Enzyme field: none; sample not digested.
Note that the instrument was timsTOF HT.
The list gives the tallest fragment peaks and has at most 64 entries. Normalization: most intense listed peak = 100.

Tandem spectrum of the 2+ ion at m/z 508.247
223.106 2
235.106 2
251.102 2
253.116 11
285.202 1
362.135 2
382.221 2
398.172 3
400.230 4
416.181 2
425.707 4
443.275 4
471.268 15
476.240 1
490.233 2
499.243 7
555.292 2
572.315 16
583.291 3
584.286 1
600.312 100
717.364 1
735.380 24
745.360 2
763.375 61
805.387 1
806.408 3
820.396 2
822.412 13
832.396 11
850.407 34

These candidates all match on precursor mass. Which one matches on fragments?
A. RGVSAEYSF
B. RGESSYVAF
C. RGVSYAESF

A fits best. The b and y ion matches total 8 for A, 2 for B and 5 for C.

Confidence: very strong, 99%
Peak annotations: y2 = 253.116, y3 = 416.181, b4 = 400.230, b5 = 471.268, b6 = 600.312, b7 = 763.375, b8 = 850.407, b8++ = 425.707, y2-H2O = 235.106, y3-H2O = 398.172, b4-H2O = 382.221, b6-NH3 = 583.291, b7-H2O = 745.360, b8-H2O = 832.396, a3 = 285.202, a5 = 443.275, a6 = 572.315, a7 = 735.380, a8 = 822.412, precursor-H2O++ = 499.243, internal-YS-CO = 223.106, internal-YS = 251.102